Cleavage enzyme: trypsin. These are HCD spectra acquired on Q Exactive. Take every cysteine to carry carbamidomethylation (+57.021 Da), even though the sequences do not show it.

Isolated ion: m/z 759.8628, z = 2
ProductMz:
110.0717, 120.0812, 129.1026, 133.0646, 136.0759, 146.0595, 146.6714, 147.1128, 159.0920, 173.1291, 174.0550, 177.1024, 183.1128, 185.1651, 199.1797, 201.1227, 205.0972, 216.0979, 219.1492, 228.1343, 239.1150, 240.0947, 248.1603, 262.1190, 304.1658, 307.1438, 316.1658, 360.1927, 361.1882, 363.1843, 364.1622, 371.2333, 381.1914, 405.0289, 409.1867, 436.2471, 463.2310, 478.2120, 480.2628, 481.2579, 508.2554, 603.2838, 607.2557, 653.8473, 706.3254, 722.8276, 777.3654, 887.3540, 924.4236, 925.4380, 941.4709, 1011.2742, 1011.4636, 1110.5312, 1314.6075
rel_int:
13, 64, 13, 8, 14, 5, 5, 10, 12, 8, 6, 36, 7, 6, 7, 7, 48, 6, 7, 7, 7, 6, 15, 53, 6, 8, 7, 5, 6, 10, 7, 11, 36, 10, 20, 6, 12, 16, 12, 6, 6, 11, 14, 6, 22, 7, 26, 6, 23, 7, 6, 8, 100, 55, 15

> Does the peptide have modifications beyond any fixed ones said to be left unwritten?
No, none.

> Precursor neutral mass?
From (m/z − 1.00728) × 2 we get 1517.711 Da.

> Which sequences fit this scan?
GFGFVSFAVEDDTK
Confidence in the match: confident, 99%

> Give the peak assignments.
- Imm-F, 120.0812
- y1-H2O, 129.1026
- y1, 147.1128
- a2, 177.1024
- b2, 205.0972
- y2, 248.1603
- b3, 262.1190
- internal-GFV, 304.1658
- y3, 363.1843
- a4, 381.1914
- b4, 409.1867
- y4, 478.2120
- a5, 480.2628
- b5, 508.2554
- y5, 607.2557
- y6, 706.3254
- y7, 777.3654
- y8, 924.4236
- y9, 1011.4636
- y10, 1110.5312

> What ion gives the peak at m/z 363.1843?
The peak at m/z 363.1843 belongs to y3, i.e. the last 3 residues (DTK), charge 1+.

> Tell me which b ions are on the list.
b2, b3, b4 and b5.

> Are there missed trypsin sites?
It has none.

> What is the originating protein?
Nucleolar protein 4 (NOP4, P37838), residues 67 to 80.